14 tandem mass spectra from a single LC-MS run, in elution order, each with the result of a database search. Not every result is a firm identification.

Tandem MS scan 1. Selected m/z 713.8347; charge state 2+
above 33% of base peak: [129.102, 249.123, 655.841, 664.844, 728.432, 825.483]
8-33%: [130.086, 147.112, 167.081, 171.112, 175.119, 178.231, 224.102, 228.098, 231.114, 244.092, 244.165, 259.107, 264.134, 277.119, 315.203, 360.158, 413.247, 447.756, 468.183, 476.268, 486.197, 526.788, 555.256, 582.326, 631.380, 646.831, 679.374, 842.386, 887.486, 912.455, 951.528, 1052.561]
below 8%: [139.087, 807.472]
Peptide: EFTGS[Phospho]PPPSATKK (prob. 0.99)
Mods: phosphorylation on S5
Formula: C60H96N15O23P
Explained intensity: 60%
Observed mass: 1425.655 Da
Peak annotations: 129.102 = y(1)-H2O, 130.086 = y(1)-NH3, 147.112 = y(1), 249.123 = a(2), 259.107 = b(2)-H2O, 277.119 = b(2), 360.158 = b(3)-H2O, 413.247 = y(8)^2, 447.756 = y(9)-H3PO4^2, 476.268 = y(10)-H3PO4^2, 526.788 = y(11)-H3PO4^2, 582.326 = PPSATK internal, 631.380 = y(6), 664.844 = p-H3PO4^2, 728.432 = y(7), 807.472 = y(8)-H2O, 825.483 = y(8), 951.528 = y(10)-H3PO4

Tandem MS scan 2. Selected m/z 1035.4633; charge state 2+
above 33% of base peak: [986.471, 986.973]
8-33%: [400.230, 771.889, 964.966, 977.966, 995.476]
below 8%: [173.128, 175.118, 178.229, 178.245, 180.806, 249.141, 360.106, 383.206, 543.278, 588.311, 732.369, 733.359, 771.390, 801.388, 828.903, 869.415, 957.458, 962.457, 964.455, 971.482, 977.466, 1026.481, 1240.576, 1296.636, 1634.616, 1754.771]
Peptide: SIDDEVVEQRS[Phospho]GSSTPQR (prob. 0.80); alternatively SIDDEVVEQRSGS[Phospho]STPQR (prob. 0.05)
Same sequence; the site is what is uncertain.
Observed mass: 2068.912 Da
Peak annotations (top candidate): 173.128 = a(2), 175.118 = y(1), 360.106 = DDE internal, 383.206 = y(3)-NH3, 400.230 = y(3), 543.278 = y(10)-H3PO4^2, 588.311 = y(5), 732.369 = y(7), 771.390 = y(14)-H3PO4^2, 771.889 = y(14)-H3PO4^2 M+1, 801.388 = y(8)-H3PO4, 828.903 = y(15)-H3PO4^2, 986.471 = p-H3PO4^2, 986.973 = p-H3PO4^2 M+1, 1240.576 = b(11)-H3PO4, 1754.771 = y(15)

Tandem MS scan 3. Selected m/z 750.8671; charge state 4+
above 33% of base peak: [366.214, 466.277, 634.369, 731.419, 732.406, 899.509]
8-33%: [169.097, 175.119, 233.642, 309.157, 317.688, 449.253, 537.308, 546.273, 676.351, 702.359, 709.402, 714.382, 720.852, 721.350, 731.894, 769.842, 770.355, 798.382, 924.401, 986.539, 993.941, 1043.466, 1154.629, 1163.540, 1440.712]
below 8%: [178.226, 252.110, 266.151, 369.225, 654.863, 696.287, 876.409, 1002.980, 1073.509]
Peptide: GGHNKIS[Phospho]PSGPGGSGPAPGPGPASPAPPAPPPR (prob. 0.75); alternatively GGHNKISPSGPGGS[Phospho]GPAPGPGPASPAPPAPPPR (prob. 0.10); alternatively GGHNKISPS[Phospho]GPGGSGPAPGPGPASPAPPAPPPR (prob. 0.05)
Same sequence; the site is what is uncertain.
Observed mass: 2999.439 Da
Peak annotations (top candidate): 169.097 = PA internal, 175.119 = y(1), 233.642 = y(4)^2, 252.110 = b(3), 266.151 = PAP internal, 309.157 = PGPG internal, 317.688 = y(6)^2, 366.214 = y(7)^2, 369.225 = y(3), 449.253 = y(4)-NH3, 466.277 = y(4), 537.308 = y(5), 634.369 = y(6), 654.863 = y(14)^2, 676.351 = b(7)-H3PO4, 720.852 = b(17)-H3PO4^2, 721.350 = b(17)-H3PO4^2 M+1, 731.419 = y(7), 731.894 = y(16)^2, 769.842 = b(17)^2, 899.509 = y(9), 986.539 = y(10), 1154.629 = y(12), 1440.712 = b(17)-H3PO4

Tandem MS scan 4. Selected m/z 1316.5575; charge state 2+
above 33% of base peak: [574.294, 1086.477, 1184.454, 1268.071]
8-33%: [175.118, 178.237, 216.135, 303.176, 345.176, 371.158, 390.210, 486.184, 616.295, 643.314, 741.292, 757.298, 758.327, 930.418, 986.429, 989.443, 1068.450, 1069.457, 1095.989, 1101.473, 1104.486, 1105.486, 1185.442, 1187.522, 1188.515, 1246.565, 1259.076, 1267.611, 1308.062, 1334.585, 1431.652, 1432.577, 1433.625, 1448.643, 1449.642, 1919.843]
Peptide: SKEPSSPGTDDVFTPGSSDS[Phospho]PSSQR (prob. 0.98)
Mods: phosphorylation on S20
Formula: C104H163N30O48P
Explained intensity: 62%
Observed mass: 2631.100 Da
Peak annotations: 175.118 = y(1), 216.135 = b(2), 303.176 = y(2), 345.176 = b(3), 371.158 = PGTD internal, 390.210 = y(3), 486.184 = PGTDD internal, 574.294 = y(5), 616.295 = b(6), 643.314 = y(6)-H3PO4, 741.292 = y(6), 986.429 = b(10), 989.443 = y(10)-H3PO4, 1086.477 = y(11)-H3PO4, 1101.473 = b(11), 1184.454 = y(11), 1187.522 = y(12)-H3PO4, 1188.515 = y(12)-H3PO4 M+1, 1308.062 = p-NH3^2, 1334.585 = y(13)-H3PO4, 1431.652 = b(14)-NH3, 1432.577 = y(13), 1448.643 = b(14), 1449.642 = b(14) M+1

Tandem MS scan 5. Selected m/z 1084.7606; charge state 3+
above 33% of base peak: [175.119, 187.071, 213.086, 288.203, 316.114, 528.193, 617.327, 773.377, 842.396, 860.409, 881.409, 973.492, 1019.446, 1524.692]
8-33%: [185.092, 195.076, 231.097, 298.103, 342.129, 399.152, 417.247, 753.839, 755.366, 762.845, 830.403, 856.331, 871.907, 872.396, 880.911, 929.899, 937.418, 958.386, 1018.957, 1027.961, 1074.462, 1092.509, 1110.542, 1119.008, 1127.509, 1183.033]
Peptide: ETEGEEQAQYMHVGS[Phospho]C[Carbamidomethyl]QHLSSS[Phospho]AEELR (prob. 0.65); alternatively ETEGEEQAQYMHVGS[Phospho]C[Carbamidomethyl]QHLSS[Phospho]SAEELR (prob. 0.20); alternatively something unlisted (prob. 0.15)
Same sequence; the site is what is uncertain.
Observed mass: 3251.260 Da
Peak annotations (top candidate): 175.119 = y(1), 187.071 = EG internal, 213.086 = b(2)-H2O, 231.097 = b(2), 288.203 = y(2), 298.103 = EGE-H2O internal, 316.114 = EGE internal, 342.129 = b(3)-H2O, 399.152 = b(4)-H2O, 417.247 = y(3), 528.193 = b(5)-H2O, 617.327 = y(5), 773.377 = y(7)-H3PO4, 856.331 = b(8)-H2O, 860.409 = y(8)-H3PO4, 929.899 = y(16)-H3PO4^2, 958.386 = y(8), 973.492 = y(9)-H3PO4, 1110.542 = y(10)-H3PO4

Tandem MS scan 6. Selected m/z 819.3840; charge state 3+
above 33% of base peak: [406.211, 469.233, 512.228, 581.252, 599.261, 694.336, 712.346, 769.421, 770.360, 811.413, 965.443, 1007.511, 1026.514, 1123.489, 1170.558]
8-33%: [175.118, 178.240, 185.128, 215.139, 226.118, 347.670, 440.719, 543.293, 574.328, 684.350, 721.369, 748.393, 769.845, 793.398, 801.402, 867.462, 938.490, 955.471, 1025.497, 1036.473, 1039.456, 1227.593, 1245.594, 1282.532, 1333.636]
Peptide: HGSMVSLVSGASGYSATSTSS[Phospho]FKK (prob. 0.30); alternatively HGSMVSLVSGASGYSATSTS[Phospho]SFKK (prob. 0.25); alternatively HGSMVSLVSGASGYSATST[Phospho]SSFKK (prob. 0.15); alternatively HGSMVSLVSGASGYSATS[Phospho]TSSFKK (prob. 0.15); alternatively something unlisted (prob. 0.15)
Same sequence; the site is what is uncertain.
Observed mass: 2455.130 Da
Peak annotations (top candidate): 347.670 = b(7)-H2O^2, 406.211 = b(8)^2, 440.719 = b(9)-H2O^2, 469.233 = b(10)-H2O^2, 512.228 = b(5), 581.252 = b(6)-H2O, 599.261 = b(6), 684.350 = a(7), 694.336 = b(7)-H2O, 712.346 = b(7), 793.398 = b(8)-H2O, 811.413 = b(8), 867.462 = y(8)-H3PO4, 938.490 = y(9)-H3PO4, 955.471 = b(10), 965.443 = y(8), 1026.514 = b(11), 1036.473 = y(9), 1123.489 = y(10), 1170.558 = b(13), 1333.636 = b(14)

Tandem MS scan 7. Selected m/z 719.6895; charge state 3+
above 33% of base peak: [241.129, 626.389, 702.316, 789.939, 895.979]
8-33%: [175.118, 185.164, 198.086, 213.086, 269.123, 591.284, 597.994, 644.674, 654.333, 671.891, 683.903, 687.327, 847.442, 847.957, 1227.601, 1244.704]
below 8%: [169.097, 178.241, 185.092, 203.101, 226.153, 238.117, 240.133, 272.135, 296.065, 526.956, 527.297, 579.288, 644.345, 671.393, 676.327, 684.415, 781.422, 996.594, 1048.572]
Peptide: GAS[Phospho]APDPDDVRPLKPC[Carbamidomethyl]LLR (prob. 0.90)
Mods: phosphorylation on S3 and carbamidomethylation on C16
Formula: C89H150N27O31PS
Explained intensity: 53%
Observed mass: 2156.047 Da
Peak annotations: 169.097 = AP internal, 175.118 = y(1), 185.092 = PD-CO internal, 198.086 = b(3)-H3PO4, 213.086 = PD internal, 226.153 = KP internal, 269.123 = b(4)-H3PO4, 296.065 = b(3), 626.389 = y(10)^2, 683.903 = y(11)^2, 781.422 = y(13)-NH3^2, 789.939 = y(13)^2, 847.442 = y(14)^2, 895.979 = y(15)^2, 996.594 = y(8)

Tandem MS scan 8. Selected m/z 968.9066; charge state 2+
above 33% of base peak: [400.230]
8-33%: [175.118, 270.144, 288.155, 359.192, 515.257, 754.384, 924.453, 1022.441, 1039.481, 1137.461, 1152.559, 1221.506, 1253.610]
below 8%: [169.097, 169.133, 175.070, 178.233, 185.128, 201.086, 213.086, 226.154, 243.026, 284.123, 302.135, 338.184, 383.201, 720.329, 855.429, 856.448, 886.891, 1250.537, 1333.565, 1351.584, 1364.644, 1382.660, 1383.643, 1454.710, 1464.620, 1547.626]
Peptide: SSLAETLDS[Phospho]TGS[Phospho]LDPQR (prob. 0.90); alternatively SSLAETLDS[Phospho]T[Phospho]GSLDPQR (prob. 0.05)
Same sequence; the site is what is uncertain.
Mods: phosphorylation on S9 and phosphorylation on S12
Formula: C72H123N21O37P2
Explained intensity: 62%
Observed mass: 1935.799 Da
Peak annotations (top candidate): 175.070 = b(2), 175.118 = y(1), 185.128 = LA internal, 201.086 = AE internal, 213.086 = DP internal, 270.144 = b(3)-H2O, 284.123 = AET-H2O internal, 288.155 = b(3), 302.135 = AET internal, 359.192 = b(4), 383.201 = y(3)-NH3, 400.230 = y(3), 515.257 = y(4), 754.384 = y(7)-H3PO4, 855.429 = y(8)-H3PO4, 1137.461 = y(10)-H3PO4, 1250.537 = y(11)-H3PO4, 1351.584 = y(12)-H3PO4

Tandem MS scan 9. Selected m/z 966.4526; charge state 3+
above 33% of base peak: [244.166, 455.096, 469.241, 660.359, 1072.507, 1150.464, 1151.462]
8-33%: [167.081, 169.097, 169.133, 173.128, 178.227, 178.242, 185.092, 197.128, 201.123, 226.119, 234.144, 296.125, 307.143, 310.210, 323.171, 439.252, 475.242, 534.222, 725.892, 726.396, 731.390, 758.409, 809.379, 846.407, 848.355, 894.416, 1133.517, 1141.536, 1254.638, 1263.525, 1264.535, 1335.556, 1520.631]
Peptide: SLGTGAPVIESPYGESIS[Phospho]PEDAPESISK (prob. 0.85); alternatively something unlisted (prob. 0.15)
Mods: phosphorylation on S18
Formula: C122H194N29O50P
Explained intensity: 36%
Observed mass: 2896.336 Da
Peak annotations: 173.128 = a(2), 201.123 = b(2), 226.119 = GAP internal, 234.144 = y(2), 310.210 = PVI internal, 439.252 = PVIE internal, 469.241 = b(6)-H2O, 660.359 = y(6), 731.390 = y(7), 846.407 = y(8), 894.416 = y(17)-H3PO4^2, 1072.507 = y(10), 1141.536 = y(11)-H3PO4, 1254.638 = b(13)-H2O, 1335.556 = y(12)-NH3

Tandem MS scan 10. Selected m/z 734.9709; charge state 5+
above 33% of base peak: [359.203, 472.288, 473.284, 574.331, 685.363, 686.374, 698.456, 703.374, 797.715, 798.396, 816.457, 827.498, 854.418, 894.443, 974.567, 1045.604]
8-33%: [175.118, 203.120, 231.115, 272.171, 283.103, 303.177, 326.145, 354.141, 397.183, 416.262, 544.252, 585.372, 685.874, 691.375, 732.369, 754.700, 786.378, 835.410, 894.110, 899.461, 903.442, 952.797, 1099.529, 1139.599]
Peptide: VMLTNIQNRS[Phospho]PKPGPAPHDQELGFFLETGLQR (prob. 0.75); alternatively VMLT[Phospho]NIQNRSPKPGPAPHDQELGFFLETGLQR (prob. 0.15)
Same sequence; the site is what is uncertain.
Observed mass: 3669.818 Da
Peak annotations (top candidate): 175.118 = y(1), 203.120 = a(2), 231.115 = b(2), 303.177 = y(2), 416.262 = y(3), 473.284 = y(4), 574.331 = y(5), 685.363 = y(6)-H2O, 703.374 = y(6), 754.700 = b(20)^3, 797.715 = b(21)^3, 816.457 = y(7), 835.410 = b(22)^3, 854.418 = b(23)^3, 903.442 = b(24)^3, 1139.599 = b(10)-H3PO4

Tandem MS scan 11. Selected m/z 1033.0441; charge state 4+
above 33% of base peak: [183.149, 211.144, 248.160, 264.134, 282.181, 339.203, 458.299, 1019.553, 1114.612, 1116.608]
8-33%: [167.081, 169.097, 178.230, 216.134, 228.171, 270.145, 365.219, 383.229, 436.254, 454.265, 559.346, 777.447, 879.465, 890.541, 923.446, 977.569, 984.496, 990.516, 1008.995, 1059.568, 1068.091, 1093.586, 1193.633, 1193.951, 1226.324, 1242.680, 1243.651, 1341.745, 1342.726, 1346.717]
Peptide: TAPLAPLQNGPSLASKPSS[Phospho]PPPPQQFVVQHSLFATPITK (prob. 0.40); alternatively TAPLAPLQNGPS[Phospho]LASKPSSPPPPQQFVVQHSLFATPITK (prob. 0.20); alternatively TAPLAPLQNGPSLAS[Phospho]KPSSPPPPQQFVVQHSLFATPITK (prob. 0.20); alternatively TAPLAPLQNGPSLASKPS[Phospho]SPPPPQQFVVQHSLFATPITK (prob. 0.10)
Same sequence; the site is what is uncertain.
Observed mass: 4128.147 Da
Peak annotations (top candidate): 169.097 = AP internal, 183.149 = PL-CO internal, 211.144 = PL internal, 216.134 = SK internal, 248.160 = y(2), 270.145 = b(3), 282.181 = APL internal, 339.203 = PLQ internal, 365.219 = b(4)-H2O, 383.229 = b(4), 436.254 = b(5)-H2O, 454.265 = b(5), 458.299 = y(4), 559.346 = y(5), 777.447 = y(7), 890.541 = y(8), 977.569 = y(9), 1019.553 = y(18)^2, 1059.568 = y(19)-NH3^2, 1068.091 = y(19)^2, 1114.612 = y(10), 1116.608 = y(20)^2, 1193.633 = y(33)^3, 1242.680 = y(11), 1243.651 = y(22)^2, 1341.745 = y(12)

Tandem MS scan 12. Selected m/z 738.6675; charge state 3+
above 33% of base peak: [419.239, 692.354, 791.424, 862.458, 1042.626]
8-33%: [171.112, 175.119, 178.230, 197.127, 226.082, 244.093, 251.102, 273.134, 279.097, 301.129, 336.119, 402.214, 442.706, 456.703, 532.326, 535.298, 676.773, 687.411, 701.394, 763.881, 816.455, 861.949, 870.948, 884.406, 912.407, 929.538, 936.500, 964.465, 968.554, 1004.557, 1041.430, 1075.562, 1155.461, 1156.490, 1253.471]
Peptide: YHWQDS[Phospho]LENVAVC[Carbamidomethyl]LPFR (prob. 0.99)
Mods: phosphorylation on S6 and carbamidomethylation on C13
Formula: C97H141N26O30PS
Explained intensity: 52%
Observed mass: 2212.981 Da
Peak annotations: 171.112 = VA internal, 175.119 = y(1), 244.093 = QD internal, 273.134 = a(2), 301.129 = b(2), 402.214 = y(3)-NH3, 419.239 = y(3), 456.703 = b(7)-H3PO4^2, 532.326 = y(4), 676.773 = b(10)^2, 692.354 = y(5), 791.424 = y(6), 862.458 = y(7), 912.407 = b(7)-H3PO4, 1041.430 = b(8)-H3PO4, 1075.562 = y(9), 1253.471 = b(9)
Probable co-eluting peptide: DYGVLLESAGIALR (2+), giving 279.097 = b(2), 336.119 = b(3), 687.411 = y(7), 816.455 = y(8), 929.538 = y(9), 1042.626 = y(10)

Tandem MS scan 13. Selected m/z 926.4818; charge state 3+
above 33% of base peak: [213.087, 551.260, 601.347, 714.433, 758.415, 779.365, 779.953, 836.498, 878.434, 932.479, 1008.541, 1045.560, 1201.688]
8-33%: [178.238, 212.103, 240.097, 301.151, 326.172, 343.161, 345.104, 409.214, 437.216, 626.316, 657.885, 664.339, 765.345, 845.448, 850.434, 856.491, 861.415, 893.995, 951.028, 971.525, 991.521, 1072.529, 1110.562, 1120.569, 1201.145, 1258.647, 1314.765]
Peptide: MLAKDELVSILQRC[Carbamidomethyl]IEVLDSSTEK (prob. 0.90)
Mods: carbamidomethylation on C14
Formula: C118H205N31O41S2
Explained intensity: 28%
Observed mass: 2776.424 Da
Peak annotations: 551.260 = y(5), 779.365 = y(7), 861.415 = y(8)-NH3, 878.434 = y(8), 991.521 = b(17)-NH3^2, 1045.560 = y(18)^2, 1120.569 = y(10), 1201.145 = b(21)^2, 1258.647 = y(22)-NH3^2

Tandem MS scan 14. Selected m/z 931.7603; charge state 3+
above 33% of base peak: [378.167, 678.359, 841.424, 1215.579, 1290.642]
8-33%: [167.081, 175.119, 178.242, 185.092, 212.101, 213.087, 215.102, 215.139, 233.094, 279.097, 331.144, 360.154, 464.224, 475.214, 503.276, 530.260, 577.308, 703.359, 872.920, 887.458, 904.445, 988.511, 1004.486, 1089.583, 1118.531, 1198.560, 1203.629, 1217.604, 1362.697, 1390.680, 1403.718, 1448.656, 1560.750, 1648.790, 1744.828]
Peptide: VDYLTPDFPSLS[Phospho]YPNYYTLMTGR (prob. 0.75); alternatively VDYLTPDFPS[Phospho]LSYPNYYTLMTGR (prob. 0.20)
Same sequence; the site is what is uncertain.
Observed mass: 2792.259 Da
Peak annotations (top candidate): 167.081 = PS-H2O internal, 175.119 = y(1), 185.092 = PS internal, 212.101 = PN internal, 213.087 = PD internal, 215.102 = b(2), 215.139 = LT internal, 233.094 = MT internal, 279.097 = DY internal, 360.154 = b(3)-H2O, 378.167 = b(3), 464.224 = y(4), 577.308 = y(5), 678.359 = y(6), 841.424 = y(7), 872.920 = y(15)-H3PO4^2, 1004.486 = y(8), 1118.531 = y(9), 1198.560 = y(10)-NH3, 1215.579 = y(10), 1560.750 = y(13)-H3PO4, 1744.828 = y(15)-H3PO4

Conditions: Sample origin: Mus musculus. Experimental condition: strain: C57; material: sensorimotor cortex homogenate; treatment: alpha-synuclein preformed fibrils; time: 3 months post-injection; extract: phosphopeptide enrichment (PolyMAC). The digestion used trypsin. MS/MS on Orbitrap Fusion Lumos, fragmentation by HCD.